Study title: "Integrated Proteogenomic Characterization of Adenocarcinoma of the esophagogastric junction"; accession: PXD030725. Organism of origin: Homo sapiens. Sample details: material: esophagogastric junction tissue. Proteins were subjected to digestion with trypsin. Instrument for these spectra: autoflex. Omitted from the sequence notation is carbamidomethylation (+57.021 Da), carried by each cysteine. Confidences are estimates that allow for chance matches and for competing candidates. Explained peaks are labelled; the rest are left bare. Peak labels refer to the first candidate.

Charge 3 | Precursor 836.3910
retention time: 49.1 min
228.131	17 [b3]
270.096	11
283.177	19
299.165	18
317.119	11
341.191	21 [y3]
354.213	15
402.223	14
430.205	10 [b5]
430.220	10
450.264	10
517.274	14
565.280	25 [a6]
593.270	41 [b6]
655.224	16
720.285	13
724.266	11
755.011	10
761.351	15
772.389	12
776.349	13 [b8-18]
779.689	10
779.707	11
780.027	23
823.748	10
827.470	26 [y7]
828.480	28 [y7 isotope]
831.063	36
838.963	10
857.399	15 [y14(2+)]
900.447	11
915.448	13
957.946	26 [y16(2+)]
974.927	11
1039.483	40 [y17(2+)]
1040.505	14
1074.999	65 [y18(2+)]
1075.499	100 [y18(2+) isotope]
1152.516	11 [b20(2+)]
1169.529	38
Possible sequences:
#1 GLGMAYSNCQHDFQAPYLLHGK - 90%
Formula: C111H163N31O32S2 | Explained intensity: 53% | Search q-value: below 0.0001 | Protein match: MICOS complex subunit MIC10 (MICOS10, Q5TGZ0) | Residues: 50-71 | Species: Homo sapiens | Precursor neutral mass: 2506.151 Da | Specificity: one end was not made by the enzyme | Order taken from the database: G1-G3, S7-N8, C9-A15, P16-L19, G21-K22